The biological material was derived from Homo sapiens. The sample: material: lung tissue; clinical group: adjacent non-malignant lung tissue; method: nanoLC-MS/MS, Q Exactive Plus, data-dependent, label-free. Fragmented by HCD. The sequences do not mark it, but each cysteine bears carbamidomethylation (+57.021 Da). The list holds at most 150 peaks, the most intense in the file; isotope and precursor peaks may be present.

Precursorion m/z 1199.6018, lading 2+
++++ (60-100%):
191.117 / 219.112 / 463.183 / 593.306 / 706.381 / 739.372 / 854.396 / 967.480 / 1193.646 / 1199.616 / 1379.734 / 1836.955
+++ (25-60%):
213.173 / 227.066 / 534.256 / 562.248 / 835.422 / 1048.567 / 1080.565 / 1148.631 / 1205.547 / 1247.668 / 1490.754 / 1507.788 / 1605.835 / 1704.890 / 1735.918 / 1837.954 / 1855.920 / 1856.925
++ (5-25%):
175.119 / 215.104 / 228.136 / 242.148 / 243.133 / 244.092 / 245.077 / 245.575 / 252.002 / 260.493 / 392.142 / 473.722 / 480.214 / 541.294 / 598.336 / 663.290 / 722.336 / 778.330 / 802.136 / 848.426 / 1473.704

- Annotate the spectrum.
  - y10, 1193.65
- b2, 219.11
- y7, 854.40
- y11, 1379.73
- a2, 191.12
- y8, 967.48
- b4, 463.18
- y15, 1836.96
- y6, 739.37
- b10, 1205.55
- y9, 1080.57
- a5, 534.26
- y12, 1507.79
- b5, 562.25
- y14, 1735.92
- y15 iso1, 1837.95
- y12-NH3, 1490.75
- b7, 778.33
- y6-NH3, 722.34
- int FEN[Deamidated], 392.14
- b6, 663.29
- int LQ, 242.15
- y2-H2O, 244.09
- int NL, 228.14
- int LE, 243.13
- y2-NH3, 245.08
- int N[Deamidated]V, 215.10

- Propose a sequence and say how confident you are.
  AFEN[Deamidated]VTDLQWLILDHNLLEN 0.99

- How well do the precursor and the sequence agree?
  The calculated value is m/z 1199.5999, and the resulting error is +1.6 ppm.